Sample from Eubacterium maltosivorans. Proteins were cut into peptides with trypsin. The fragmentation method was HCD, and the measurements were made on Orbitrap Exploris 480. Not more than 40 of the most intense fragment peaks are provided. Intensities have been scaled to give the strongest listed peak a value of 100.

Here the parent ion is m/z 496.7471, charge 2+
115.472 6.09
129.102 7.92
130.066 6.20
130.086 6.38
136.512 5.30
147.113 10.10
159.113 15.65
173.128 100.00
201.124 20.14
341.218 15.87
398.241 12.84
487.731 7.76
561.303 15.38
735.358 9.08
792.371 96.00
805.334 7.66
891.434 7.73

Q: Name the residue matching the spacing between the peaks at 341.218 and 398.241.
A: The residue mass of glycine (G) is 57.021, which matches the gap of 57.023.

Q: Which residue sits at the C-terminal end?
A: K = lysine.

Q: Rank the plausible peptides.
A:
- TVGC[Propionamide]YGPPK (0.90)

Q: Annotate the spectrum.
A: 173.128 is a2 | 792.371 is y7 | 201.124 is b2 | 341.218 is y3 | 561.303 is y5 | 398.241 is y4 | 147.113 is y1 | 735.358 is y6 | 129.102 is y1-H2O | 891.434 is y8 | 130.086 is y1-NH3

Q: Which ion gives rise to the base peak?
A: Ion a2 is the peak at m/z 173.128: the first 2 residues (TV), charge 1+, minus CO.

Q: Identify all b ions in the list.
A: b2.

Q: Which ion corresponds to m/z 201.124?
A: m/z 201.124 is due to b2, that is, the first 2 residues (TV), charge 1+.